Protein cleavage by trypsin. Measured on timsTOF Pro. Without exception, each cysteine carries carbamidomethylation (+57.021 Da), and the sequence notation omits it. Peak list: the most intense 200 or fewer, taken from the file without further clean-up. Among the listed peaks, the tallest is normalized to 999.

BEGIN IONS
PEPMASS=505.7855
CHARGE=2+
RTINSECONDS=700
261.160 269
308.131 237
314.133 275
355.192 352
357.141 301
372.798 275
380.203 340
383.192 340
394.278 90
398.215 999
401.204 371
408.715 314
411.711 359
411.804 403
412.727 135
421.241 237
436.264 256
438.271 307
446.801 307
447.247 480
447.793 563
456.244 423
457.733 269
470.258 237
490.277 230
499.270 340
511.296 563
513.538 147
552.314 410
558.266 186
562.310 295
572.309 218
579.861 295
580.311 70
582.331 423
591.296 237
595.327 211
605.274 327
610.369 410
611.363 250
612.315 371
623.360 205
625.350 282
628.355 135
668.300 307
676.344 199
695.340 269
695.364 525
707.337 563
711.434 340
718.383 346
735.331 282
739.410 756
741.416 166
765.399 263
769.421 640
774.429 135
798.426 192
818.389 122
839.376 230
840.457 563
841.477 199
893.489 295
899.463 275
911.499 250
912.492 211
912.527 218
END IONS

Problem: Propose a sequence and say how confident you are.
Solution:
#1 VATEVLHNK (prob. 0.99)

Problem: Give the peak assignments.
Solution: 261.160 = y(2), 380.203 = y(3)-H2O, 383.192 = b(4)-H2O, 398.215 = y(3), 401.204 = b(4), 447.247 = y(8)-H2O++, 456.244 = y(8)++, 511.296 = y(4), 610.369 = y(5), 739.410 = y(6), 840.457 = y(7), 893.489 = y(8)-H2O, 911.499 = y(8)

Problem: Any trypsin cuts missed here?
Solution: Missed cleavages: none.

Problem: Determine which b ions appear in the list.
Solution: b4.

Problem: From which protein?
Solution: Hypothetical peptidase (BruAb1_1746, Q57BC0), residues 170 to 178.

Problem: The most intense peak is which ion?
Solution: m/z: 398.215 | Ion: y(3) | Description: the last 3 residues (HNK), charge 1+